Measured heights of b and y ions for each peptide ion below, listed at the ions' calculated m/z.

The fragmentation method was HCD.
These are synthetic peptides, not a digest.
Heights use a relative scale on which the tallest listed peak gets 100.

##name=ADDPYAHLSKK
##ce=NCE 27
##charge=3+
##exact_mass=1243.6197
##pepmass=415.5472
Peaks
147.11 [7] y1
187.07 [20] b2
275.21 [2] y2
302.10 [6] b3
306.70 [2] y5^2
342.21 [1] y6^2
362.24 [5] y3
399.15 [1] b4
423.75 [7] y7^2
472.27 [100] y8^2
475.32 [5] y4
529.79 [32] y9^2
562.21 [1] b5
587.30 [22] y10^2
612.38 [8] y5
683.42 [13] y6
846.48 [8] y7
943.54 [3] y8
END

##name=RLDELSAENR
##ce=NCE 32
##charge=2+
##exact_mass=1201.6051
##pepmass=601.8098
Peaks
175.12 [34] y1
270.19 [7] b2
289.16 [100] y2
357.69 [2] b6^2
385.22 [68] b3
418.20 [2] y3
489.24 [4] y4
514.26 [21] b4
576.27 [14] y5
627.35 [13] b5
689.36 [24] y6
714.38 [13] b6
785.42 [20] b7
818.40 [50] y7
914.46 [60] b8
933.43 [16] y8
1028.50 [17] b9
1046.51 [24] y9
END

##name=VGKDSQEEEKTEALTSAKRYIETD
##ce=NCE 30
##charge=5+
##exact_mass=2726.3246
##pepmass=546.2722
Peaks
134.04 [100] y1
157.10 [8] b2
235.09 [50] y2
244.13 [4] b5^2
308.16 [3] b6^2
372.68 [4] b7^2
400.22 [6] b4
462.74 [5] y7^2
487.25 [9] b5
592.30 [41] y10^2
615.31 [12] b6
618.99 [11] y16^3
662.00 [9] y17^3
684.36 [26] y12^2
705.01 [10] y18^3
716.33 [18] b13^2
748.88 [11] y13^2
799.41 [38] y14^2
815.05 [41] y21^3
863.45 [11] y15^2
865.44 [9] b23^3
924.48 [9] y7
995.52 [8] y8
1082.55 [7] y9
END

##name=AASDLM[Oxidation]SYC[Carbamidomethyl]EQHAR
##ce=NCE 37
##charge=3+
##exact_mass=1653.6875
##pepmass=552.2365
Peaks
143.08 [100] b2
175.12 [76] y1
246.16 [46] y2
383.21 [51] y3
482.21 [19] y7^2
511.27 [45] y4
525.72 [23] y8^2
599.24 [24] y9^2
640.32 [58] y5
800.35 [73] y6
963.41 [34] y7
1050.44 [81] y8
END

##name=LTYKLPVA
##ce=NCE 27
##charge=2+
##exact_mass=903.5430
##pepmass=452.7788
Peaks
189.12 [9] y2
215.14 [71] b2
286.18 [62] y3
358.72 [85] b6^2
396.24 [4] y7^2
399.26 [28] y4
408.25 [5] b7^2
506.30 [50] b4
527.36 [14] y5
619.38 [44] b5
690.42 [100] y6
716.43 [26] b6
791.47 [47] y7
815.50 [26] b7
END

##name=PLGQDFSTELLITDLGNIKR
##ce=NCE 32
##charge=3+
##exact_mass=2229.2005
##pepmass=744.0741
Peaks
175.12 [55] y1
211.14 [51] b2
268.17 [18] b3
294.18 [7] y5^2
350.73 [12] y6^2
396.22 [11] b4
408.24 [9] y7^2
458.76 [7] y8^2
511.25 [23] b5
515.31 [10] y9^2
587.36 [34] y5
658.32 [8] b6
700.45 [28] y6
815.47 [31] y7
916.52 [100] y8
975.44 [38] b9
1029.61 [42] y9
1088.53 [31] b10
1142.69 [13] y10
1201.61 [15] b11
END

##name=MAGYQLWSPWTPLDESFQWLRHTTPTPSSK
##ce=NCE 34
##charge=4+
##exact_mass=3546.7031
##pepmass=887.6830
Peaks
147.11 [5] y1
203.08 [19] b2
234.14 [12] y2
260.11 [20] b3
260.14 [4] y5^2
321.18 [3] y3
418.23 [61] y4
423.17 [6] b4
519.28 [4] y5
551.23 [8] b5
612.84 [3] y11^2
616.33 [43] y6
664.31 [13] b6
705.88 [6] y12^2
717.38 [17] y7
743.04 [20] y19^3
769.91 [4] y13^2
776.73 [3] y20^3
818.43 [10] y8
843.44 [6] y14^2
850.39 [10] b7
871.10 [3] y22^3
886.96 [15] y15^2
937.42 [16] b8
951.48 [20] y16^2
955.48 [8] y9
1008.99 [36] y17^2
1010.48 [8] b25^3
1034.48 [5] b9
1065.53 [18] y18^2
1111.59 [10] y10
1114.06 [100] y19^2
1164.58 [24] y20^2
1224.67 [6] y11
1257.62 [11] y21^2
1297.12 [3] b21^2
1306.15 [12] y22^2
1349.67 [4] y23^2
1410.75 [7] y12
1538.81 [2] y13
END

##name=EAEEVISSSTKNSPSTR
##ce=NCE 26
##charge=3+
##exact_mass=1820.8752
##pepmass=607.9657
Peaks
175.12 [2] y1
201.09 [7] b2
230.63 [1] y4^2
330.13 [3] b3
363.20 [1] y3
459.17 [3] b4
460.25 [8] y4
489.25 [6] y9^2
532.77 [13] y10^2
547.28 [2] y5
558.24 [3] b5
576.29 [58] y11^2
632.83 [100] y12^2
661.33 [9] y6
682.36 [46] y13^2
746.88 [30] y14^2
811.41 [27] y15^2
846.92 [4] y16^2
977.50 [2] y9
1151.57 [3] y11
END

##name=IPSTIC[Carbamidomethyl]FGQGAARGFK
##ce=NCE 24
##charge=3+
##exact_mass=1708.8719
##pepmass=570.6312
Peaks
147.11 [3] y1
211.14 [13] b2
353.70 [3] y7^2
399.22 [2] b4
446.24 [1] y9^2
519.78 [2] y10^2
578.34 [1] y5
599.79 [13] y11^2
649.38 [1] y6
656.33 [12] y12^2
706.40 [7] y7
706.86 [16] y13^2
750.37 [85] y14^2
782.39 [2] b15^2
798.90 [100] y15^2
834.46 [1] y8
876.43 [1] b8
891.48 [1] y9
1198.58 [1] y11
END

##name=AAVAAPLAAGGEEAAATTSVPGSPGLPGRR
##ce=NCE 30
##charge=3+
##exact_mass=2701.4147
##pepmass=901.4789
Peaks
143.08 [14] b2
175.12 [7] y1
242.15 [23] b3
243.15 [2] y4^2
313.19 [32] b4
328.20 [3] y6^2
384.22 [29] b5
485.29 [2] y4
497.28 [6] y10^2
594.36 [2] b7
665.40 [2] b8
736.44 [2] b9
752.45 [2] y7
762.42 [3] y16^2
797.94 [5] y17^2
862.46 [5] y18^2
926.98 [3] y19^2
955.49 [7] y20^2
984.00 [30] y21^2
993.56 [4] y10
1019.52 [28] y22^2
1055.04 [13] y23^2
1111.58 [5] y24^2
1160.11 [100] y25^2
1195.62 [50] y26^2
1231.14 [5] y27^2
1280.68 [2] y28^2
END

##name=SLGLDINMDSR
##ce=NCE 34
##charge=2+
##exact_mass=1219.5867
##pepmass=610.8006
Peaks
175.12 [13] y1
201.12 [100] b2
258.14 [26] b3
262.15 [28] y2
371.23 [2] b4
377.18 [5] y3
508.22 [5] y4
622.26 [20] y5
735.35 [25] y6
850.37 [40] y7
963.46 [8] y8
1020.48 [56] y9
END

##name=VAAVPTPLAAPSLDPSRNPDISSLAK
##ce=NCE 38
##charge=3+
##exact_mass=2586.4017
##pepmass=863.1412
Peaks
147.11 [8] y1
171.11 [99] b2
218.15 [12] y2
242.15 [100] b3
331.23 [5] y3
341.22 [4] b4
418.27 [6] y4
505.30 [7] y5
618.38 [5] y6
642.85 [11] y12^2
830.46 [4] y8
848.95 [11] y16^2
884.47 [5] y17^2
919.98 [6] y18^2
976.53 [1] y19^2
1025.05 [6] y20^2
1124.10 [2] y22^2
1284.69 [29] y12
1399.72 [2] y13
1696.89 [12] y16
1767.92 [4] y17
END

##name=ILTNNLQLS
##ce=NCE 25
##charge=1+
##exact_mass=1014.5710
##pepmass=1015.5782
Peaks
347.19 [11] y3
442.27 [10] b4
556.31 [79] b5
669.39 [89] b6
688.36 [8] y6
789.41 [23] y7
797.45 [100] b7
910.54 [96] b8
END

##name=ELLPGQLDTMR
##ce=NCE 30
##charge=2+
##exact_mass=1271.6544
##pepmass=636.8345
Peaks
175.12 [2] y1
243.13 [51] b2
356.22 [5] b3
382.19 [1] y6^2
407.21 [6] y3
459.23 [80] y8^2
515.77 [13] y9^2
522.23 [6] y4
635.32 [8] y5
763.38 [4] y6
820.40 [15] y7
917.45 [100] y8
1030.54 [6] y9
END